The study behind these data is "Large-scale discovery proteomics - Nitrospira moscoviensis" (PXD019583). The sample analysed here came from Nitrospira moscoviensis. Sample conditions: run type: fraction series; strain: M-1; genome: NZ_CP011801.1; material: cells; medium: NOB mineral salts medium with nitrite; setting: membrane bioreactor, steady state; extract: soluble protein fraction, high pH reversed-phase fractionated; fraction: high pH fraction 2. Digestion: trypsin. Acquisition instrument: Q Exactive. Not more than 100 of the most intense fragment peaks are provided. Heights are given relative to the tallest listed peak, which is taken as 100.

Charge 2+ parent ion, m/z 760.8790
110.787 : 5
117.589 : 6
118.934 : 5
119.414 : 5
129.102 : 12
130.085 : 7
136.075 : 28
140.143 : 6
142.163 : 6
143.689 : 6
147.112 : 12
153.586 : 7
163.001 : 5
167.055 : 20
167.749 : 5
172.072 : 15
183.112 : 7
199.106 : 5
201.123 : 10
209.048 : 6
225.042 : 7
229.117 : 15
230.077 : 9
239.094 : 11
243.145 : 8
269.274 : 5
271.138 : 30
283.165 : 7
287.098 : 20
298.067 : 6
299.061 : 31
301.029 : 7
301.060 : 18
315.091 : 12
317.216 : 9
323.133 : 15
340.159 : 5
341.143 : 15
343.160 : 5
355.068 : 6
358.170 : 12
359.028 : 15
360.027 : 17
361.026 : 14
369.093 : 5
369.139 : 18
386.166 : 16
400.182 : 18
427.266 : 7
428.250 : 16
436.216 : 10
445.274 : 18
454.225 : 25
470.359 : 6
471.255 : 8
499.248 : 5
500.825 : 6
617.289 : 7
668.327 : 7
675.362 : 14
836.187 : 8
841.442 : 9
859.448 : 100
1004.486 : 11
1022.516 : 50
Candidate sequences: {"LDNGVYPSTEQGLK": "99%"}
Modified residues: none
Formula: C66H105N17O24
Calculated monoisotopic mass: 1519.7518 Da
Precursor error: -5.5 ppm
Bond coverage: 9 of 13
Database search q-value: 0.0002
Protein: Type II secretion system core protein G (gspG, A0A0K2GCE2)
Measured neutral mass: 1519.743 Da
Stretches of unproven order: L1-D2, P7-S8, T9-E10, G12-L13
Peak assignments:
859.45 y8
1022.52 y9
271.14 internal NGV
136.08 imm Y
287.10 internal DNG
445.27 y4
400.18 b4
428.25 y4-NH3
386.17 internal DNGV
229.12 b2
675.36 y6
129.10 y1-H2O
147.11 y1
201.12 a2
841.44 y8-H2O
317.22 y3
471.26 a5
427.27 y4-H2O
130.09 y1-NH3
343.16 b3
499.25 b5